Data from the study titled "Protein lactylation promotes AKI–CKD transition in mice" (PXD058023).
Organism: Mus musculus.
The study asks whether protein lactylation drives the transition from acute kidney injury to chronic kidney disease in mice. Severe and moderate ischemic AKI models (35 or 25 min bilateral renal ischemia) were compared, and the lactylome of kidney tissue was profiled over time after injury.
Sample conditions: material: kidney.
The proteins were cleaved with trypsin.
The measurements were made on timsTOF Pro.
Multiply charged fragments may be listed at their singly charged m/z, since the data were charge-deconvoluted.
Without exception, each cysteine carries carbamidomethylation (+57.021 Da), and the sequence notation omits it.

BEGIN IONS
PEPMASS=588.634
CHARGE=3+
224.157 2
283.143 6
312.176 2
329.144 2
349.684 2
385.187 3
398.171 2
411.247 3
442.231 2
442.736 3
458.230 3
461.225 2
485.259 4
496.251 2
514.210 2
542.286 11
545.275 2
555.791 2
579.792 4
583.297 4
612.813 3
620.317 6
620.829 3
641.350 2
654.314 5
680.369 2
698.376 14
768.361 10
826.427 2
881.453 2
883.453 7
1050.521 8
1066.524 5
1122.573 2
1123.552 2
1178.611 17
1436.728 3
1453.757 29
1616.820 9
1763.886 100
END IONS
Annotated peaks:
y2+ +HR: 312.176
y3+ +V: 411.247
y4+ +M: 542.286
y5+ +V: 641.350
y6+ +G: 698.376
y7+ +Q: 826.427
y8+ +G: 883.453
y8++: 442.231
y10++ +NL: 555.791
y11++ +E: 620.317
y12+ +K[hydroxyisobutyryl]: 1453.757
y12+++: 485.259
y13+ +Y: 1616.820
b4+: 654.314
b5+ +N: 768.361
b6+ +L: 881.453
b8+ +GQ: 1066.524
b9+ +G: 1123.552
y12-NH3+: 1436.728
b7-NH3++: 461.225
a2+: 283.143
precursor+: 1763.886
Candidate peptides: {"FYK[hydroxyisobutyryl]ENLGQGVMVHR": "80%"}